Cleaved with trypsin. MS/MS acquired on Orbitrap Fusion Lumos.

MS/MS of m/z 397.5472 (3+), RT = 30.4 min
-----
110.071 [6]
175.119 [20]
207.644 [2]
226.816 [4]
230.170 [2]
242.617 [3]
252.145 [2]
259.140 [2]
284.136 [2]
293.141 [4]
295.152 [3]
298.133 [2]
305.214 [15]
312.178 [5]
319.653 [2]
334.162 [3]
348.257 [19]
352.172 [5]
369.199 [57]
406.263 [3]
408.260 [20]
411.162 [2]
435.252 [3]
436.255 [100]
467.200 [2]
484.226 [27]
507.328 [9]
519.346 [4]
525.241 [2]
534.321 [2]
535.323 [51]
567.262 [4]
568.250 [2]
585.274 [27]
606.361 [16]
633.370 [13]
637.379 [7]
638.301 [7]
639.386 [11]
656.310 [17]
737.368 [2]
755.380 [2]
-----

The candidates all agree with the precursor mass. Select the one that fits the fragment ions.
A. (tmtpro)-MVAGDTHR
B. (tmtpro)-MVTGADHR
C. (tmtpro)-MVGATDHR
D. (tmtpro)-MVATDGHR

Candidate D. Matched b and y ions: 9 for A, 6 for B, 6 for C and 12 for D.

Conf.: near certain, 99%
Peak assignments:
imm(H) 110.071
y1 175.119
y4^2 242.617
y5-18^2 284.136
y5^2 293.141
y2-17 295.152
intact tag 305.214
y2 312.178
y6-18^2 319.653
y3-17 352.172
y3 369.199
a1 408.260
internal TDGH 411.162
b1 436.255
y4-17 467.200
y4 484.226
a2 507.328
b2 535.323
y5-18 567.262
y5-17 568.250
y5 585.274
b3 606.361
y6-18 638.301
y6 656.310
y7-18 737.368
y7 755.380